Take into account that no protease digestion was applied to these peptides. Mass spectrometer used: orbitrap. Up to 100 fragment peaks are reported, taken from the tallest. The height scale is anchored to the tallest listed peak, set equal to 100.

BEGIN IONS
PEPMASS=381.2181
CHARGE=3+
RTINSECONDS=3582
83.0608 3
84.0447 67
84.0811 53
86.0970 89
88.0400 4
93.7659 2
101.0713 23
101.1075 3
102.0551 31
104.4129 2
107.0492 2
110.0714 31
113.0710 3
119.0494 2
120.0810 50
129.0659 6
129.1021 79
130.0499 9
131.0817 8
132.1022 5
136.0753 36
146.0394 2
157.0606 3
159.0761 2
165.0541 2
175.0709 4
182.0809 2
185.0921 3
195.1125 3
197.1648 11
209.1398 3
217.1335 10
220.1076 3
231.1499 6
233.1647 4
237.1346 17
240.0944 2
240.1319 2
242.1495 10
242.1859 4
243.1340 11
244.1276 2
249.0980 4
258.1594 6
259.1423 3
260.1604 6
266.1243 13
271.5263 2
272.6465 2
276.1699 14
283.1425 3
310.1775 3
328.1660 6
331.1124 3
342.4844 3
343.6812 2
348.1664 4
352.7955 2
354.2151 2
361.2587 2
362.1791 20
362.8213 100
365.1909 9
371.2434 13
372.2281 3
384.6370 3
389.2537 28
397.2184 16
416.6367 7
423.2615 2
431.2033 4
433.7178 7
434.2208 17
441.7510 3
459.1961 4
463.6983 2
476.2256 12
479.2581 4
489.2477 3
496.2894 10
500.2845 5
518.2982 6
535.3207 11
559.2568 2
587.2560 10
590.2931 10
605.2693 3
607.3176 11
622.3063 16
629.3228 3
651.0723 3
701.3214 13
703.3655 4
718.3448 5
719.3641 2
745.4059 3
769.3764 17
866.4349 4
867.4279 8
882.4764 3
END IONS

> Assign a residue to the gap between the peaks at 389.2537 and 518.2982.
Delta = 129.0445; match: glutamate (E) (residue mass 129.0426).

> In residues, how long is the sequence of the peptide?
Number of residues: 9.

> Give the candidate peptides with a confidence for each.
- KFLEQVHQL [almost certain, 99%]

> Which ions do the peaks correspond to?
132.1022 [y1]; 260.1604 [y2]; 397.2184 [y3]; 496.2894 [y4]; 276.1699 [b2]; 389.2537 [b3]; 518.2982 [b4]; 882.4764 [b7]; 441.7510 [b7 2+]; 242.1495 [y2-H2O]; 243.1340 [y2-NH3]; 479.2581 [y4-NH3]; 240.1319 [y4-NH3 2+]; 607.3176 [y5-NH3]; 258.1594 [b2-H2O]; 259.1423 [b2-NH3]; 371.2434 [b3-H2O]; 372.2281 [b3-NH3]; 500.2845 [b4-H2O]; 629.3228 [b5-NH3]; 101.1075 [a1]; 361.2587 [a3]; 365.1909 [internal QVH]; 84.0447 [E-H2O immonium]; 84.0811 [K-NH3 immonium]; 86.0970 [L/I immonium]; 101.0713 [Q immonium]; 102.0551 [E immonium]; 110.0714 [H immonium]; 120.0810 [F immonium]

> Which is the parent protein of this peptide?
Signal transducer and activator of transcription 1-alpha/beta (STAT1, P42224), residues 13 to 21.

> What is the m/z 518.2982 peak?
m/z 518.2982 is due to b4, that is, the first 4 residues (KFLE), charge 1+.

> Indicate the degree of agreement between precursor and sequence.
The m/z should be 381.2170 in theory, so the error is +2.9 ppm.